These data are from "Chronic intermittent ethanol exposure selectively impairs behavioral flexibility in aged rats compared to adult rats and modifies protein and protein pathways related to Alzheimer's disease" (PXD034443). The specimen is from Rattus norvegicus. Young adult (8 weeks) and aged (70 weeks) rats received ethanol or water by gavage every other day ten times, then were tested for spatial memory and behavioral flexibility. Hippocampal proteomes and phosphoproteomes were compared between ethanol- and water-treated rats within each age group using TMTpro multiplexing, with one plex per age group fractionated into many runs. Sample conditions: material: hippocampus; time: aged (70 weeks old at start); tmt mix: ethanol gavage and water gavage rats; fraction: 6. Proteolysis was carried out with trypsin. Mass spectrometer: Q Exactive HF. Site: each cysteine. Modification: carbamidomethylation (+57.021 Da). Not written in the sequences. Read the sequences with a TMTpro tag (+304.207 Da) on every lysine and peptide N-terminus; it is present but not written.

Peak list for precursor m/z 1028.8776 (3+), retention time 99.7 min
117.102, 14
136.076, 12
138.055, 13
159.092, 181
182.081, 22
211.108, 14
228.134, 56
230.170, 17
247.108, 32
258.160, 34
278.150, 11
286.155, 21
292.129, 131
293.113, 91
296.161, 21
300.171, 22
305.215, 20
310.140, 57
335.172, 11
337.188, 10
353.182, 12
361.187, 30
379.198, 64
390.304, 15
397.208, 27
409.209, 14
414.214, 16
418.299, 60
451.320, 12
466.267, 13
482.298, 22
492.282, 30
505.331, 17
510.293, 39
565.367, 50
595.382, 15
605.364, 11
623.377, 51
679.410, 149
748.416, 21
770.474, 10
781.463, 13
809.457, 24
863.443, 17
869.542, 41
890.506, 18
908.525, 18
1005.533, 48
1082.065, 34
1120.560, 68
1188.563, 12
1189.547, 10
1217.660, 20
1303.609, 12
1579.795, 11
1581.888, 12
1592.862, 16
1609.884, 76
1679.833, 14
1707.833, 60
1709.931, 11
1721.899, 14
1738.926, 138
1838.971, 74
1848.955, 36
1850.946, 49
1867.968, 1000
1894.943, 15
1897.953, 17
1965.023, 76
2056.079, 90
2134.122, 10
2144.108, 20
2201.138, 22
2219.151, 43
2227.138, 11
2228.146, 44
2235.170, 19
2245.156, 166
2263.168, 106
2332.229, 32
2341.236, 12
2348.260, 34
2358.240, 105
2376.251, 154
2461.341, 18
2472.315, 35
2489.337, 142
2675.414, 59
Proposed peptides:
1) LFNPNDDGKEEPPTTLLWVQY - 99%
Mods: only the fixed ones; Formula: C130[13C]14H216N28[15N]4O42; Calculated monoisotopic mass: 3083.6101 Da; Precursor error: +0.3 ppm; Backbone bonds with an ion: 14 of 20; Peptide ends: one end was not made by the enzyme; Stretches of unproven order: P4-N5, G8-K9, P13-T14, T15-W18
Marked peaks: 182.081 [y1] | 310.140 [y2] | 409.209 [y3] | 1217.660 [y10] | 418.299 [b1] | 565.367 [b2] | 679.410 [b3] | 890.506 [b5] | 1005.533 [b6] | 1120.560 [b7] | 1609.884 [b9] | 1738.926 [b10] | 1867.968 [b11] | 1965.023 [b12] | 1082.065 [b14++] | 292.129 [y2-H2O] | 293.113 [y2-NH3] | 1592.862 [b9-NH3] | 1721.899 [b10-NH3] | 1850.946 [b11-NH3] | 2472.315 [b17-H2O] | 390.304 [a1] | 1581.888 [a9] | 228.134 [VQ internal] | 258.160 [WV-CO internal] | 278.150 [PPT-H2O internal] | 286.155 [WV internal] | 296.161 [PPT internal] | 300.171 [LW internal] | 397.208 [PPTT internal] | 414.214 [WVQ internal] | 510.293 [PPTTL internal] | 623.377 [PPTTLL internal] | 748.416 [GKEE internal] | 136.076 [imm(Y)] | 159.092 [imm(W)] | 305.215 [whole tag]